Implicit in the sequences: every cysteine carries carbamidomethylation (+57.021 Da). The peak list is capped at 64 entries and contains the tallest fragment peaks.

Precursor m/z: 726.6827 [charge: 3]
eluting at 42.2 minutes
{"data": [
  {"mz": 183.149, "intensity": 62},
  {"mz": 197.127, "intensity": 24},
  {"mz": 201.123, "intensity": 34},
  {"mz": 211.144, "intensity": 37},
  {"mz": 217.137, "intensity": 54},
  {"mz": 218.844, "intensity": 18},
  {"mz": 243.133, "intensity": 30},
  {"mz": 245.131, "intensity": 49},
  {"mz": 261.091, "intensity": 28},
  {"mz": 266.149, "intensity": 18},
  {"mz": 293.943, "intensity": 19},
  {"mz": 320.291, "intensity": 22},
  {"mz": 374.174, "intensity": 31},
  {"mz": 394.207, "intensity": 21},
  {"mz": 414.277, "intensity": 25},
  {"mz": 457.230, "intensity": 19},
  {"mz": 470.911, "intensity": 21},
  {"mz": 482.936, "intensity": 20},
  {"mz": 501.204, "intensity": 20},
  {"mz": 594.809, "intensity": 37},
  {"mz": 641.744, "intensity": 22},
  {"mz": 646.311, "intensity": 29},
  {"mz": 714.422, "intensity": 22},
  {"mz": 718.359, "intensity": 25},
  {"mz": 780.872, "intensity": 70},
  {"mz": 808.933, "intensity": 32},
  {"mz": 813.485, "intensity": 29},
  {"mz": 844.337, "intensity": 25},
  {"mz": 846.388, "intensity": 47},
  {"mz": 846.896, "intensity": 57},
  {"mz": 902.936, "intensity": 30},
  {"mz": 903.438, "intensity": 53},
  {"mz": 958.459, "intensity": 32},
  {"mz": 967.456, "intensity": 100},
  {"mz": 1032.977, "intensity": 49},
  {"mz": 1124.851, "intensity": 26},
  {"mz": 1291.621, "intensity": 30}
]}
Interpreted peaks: y(9) 2+ (594.809); y(13) 2+ (780.872); y(14) 2+ (846.388); y(15) 2+ (902.936); y(16) 2+ (967.456); y(17) 2+ (1032.977); b(2) (245.131); b(3) (374.174); y(16)-H2O 2+ (958.459); a(2) (217.137); y(14) 2+ iso1 (846.896); y(15) 2+ iso1 (903.438)
Potential peptides:
* IMELMGEADENVRWESLR	good
PTMs: none | Molecular formula: C92H148N26O31S2 | Precursor mass error: +0.8 ppm | Intensity explained: 48% | Bond coverage: 6 of 17 | Source protein: Acylphosphatase-like domain-containing protein (CTHT_0009720, G0S0E4) | Protein positions: 449-466 | Species: Chaetomium thermophilum | Neutral mass: 2177.026 Da | Stretches of unproven order: G6-D9, E10-R18

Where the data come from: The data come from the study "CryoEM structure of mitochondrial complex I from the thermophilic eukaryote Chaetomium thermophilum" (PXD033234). The sample was prepared from Thermochaetoides thermophila. The digesting enzyme was trypsin. Peptides were fragmented with HCD and the spectra were recorded on Orbitrap Fusion Lumos.